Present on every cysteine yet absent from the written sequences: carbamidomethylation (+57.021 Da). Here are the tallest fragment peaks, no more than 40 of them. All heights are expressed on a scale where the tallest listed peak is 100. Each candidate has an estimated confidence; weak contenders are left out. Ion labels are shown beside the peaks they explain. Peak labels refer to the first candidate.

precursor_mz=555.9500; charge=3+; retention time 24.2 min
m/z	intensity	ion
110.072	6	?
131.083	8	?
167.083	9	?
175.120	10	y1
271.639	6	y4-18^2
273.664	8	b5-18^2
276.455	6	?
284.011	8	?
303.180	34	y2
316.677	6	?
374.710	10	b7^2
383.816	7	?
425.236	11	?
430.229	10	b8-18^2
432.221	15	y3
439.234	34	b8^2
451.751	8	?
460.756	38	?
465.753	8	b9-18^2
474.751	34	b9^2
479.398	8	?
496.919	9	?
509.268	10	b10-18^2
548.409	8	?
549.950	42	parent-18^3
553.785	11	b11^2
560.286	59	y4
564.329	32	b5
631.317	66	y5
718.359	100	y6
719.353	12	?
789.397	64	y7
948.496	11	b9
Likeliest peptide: [Gln->pyro-Glu]-QPRKAPSEASAQEQR, fairly high
Calculated mass: 1664.8230 Da; Backbone bonds with an ion: 9 of 14; Taxon: Homo sapiens; Observed mass: 1664.828 Da; Order not fixed by the main ion series: Q1-A5, P6-S7

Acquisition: Derived from Homo sapiens. Proteins were cut into peptides with trypsin. Fragmentation method: HCD.